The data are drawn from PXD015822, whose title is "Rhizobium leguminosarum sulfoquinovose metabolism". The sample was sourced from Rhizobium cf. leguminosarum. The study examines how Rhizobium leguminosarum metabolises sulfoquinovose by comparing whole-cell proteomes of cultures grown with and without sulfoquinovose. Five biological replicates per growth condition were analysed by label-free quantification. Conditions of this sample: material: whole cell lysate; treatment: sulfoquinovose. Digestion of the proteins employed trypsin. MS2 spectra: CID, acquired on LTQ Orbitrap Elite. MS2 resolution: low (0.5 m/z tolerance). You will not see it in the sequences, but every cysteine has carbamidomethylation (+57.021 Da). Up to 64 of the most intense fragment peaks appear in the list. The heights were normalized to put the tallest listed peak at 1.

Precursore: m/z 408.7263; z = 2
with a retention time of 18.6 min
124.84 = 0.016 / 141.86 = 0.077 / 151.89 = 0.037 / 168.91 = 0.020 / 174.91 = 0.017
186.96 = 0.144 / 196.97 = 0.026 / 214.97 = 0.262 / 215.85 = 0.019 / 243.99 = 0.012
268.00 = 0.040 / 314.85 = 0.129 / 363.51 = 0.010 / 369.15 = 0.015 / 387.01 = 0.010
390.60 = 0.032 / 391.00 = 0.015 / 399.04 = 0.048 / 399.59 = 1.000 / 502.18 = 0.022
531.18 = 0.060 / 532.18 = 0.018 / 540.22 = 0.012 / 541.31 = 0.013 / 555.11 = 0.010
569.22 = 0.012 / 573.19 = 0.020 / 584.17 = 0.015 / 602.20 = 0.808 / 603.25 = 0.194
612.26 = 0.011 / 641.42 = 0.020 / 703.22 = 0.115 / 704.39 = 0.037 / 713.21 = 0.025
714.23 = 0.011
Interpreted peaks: 186.96 (a2); 196.97 (b2-H2O); 214.97 (b2); 268.00 (b3-H2O); 399.59 (p-H2O++); 502.18 (b5); 531.18 (y5); 532.18 (y5 isotope); 573.19 (b6); 602.20 (y6); 603.25 (y6 isotope); 703.22 (y7); 704.39 (y7 isotope)
Peptide candidates:
* LTATDAPK (99%)
Molecular formula: C35H61N9O13
Calculated mass: 815.4389 Da
Mass error: -1.0 ppm
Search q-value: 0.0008
Order not shown by the fragments: T4-D5, P7-K8